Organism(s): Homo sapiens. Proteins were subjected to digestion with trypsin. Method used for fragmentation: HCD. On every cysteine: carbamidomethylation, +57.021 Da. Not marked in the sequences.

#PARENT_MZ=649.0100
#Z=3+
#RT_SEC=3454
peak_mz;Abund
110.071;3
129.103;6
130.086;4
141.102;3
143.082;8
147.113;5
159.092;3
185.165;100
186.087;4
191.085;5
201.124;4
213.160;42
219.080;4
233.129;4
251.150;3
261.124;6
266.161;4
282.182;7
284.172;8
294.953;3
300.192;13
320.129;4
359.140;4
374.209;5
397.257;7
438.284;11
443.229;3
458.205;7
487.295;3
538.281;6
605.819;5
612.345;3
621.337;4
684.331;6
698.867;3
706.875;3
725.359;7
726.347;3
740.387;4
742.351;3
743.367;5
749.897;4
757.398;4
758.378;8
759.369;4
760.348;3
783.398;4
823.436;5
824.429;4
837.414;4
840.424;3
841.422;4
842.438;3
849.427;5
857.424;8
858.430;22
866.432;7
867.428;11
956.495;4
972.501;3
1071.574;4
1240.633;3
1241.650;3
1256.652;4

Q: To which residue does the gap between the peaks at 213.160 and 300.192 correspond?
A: The distance between the peaks is 87.032, which fits the residue mass of serine (S), 87.032.

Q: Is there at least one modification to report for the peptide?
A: Yes, as follows: oxidation on M4.

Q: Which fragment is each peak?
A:
ion	m/z
a2	185.165
b2	213.160
b3	300.192
y2	284.172
y3	397.257
b3-H2O	282.182
y1-H2O	129.103
y1	147.113
y5	743.367
y2-H2O	266.161
y1-NH3	130.086
y13^2	749.897
internal LS	201.124
internal GQ	186.087
y6	842.438
imm. H	110.071
y5-NH3	726.347
internal LH	251.150
y10	1241.650
imm. W	159.092

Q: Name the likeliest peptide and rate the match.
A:
  VLSM[Oxidation]TGVGQTLVWCLHK	very likely, 90%

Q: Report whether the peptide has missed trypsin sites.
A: Count: 0.

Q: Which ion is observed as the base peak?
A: The peak at m/z 185.165 is assigned to a2, which represents the first 2 residues (VL), charge 1+, minus CO.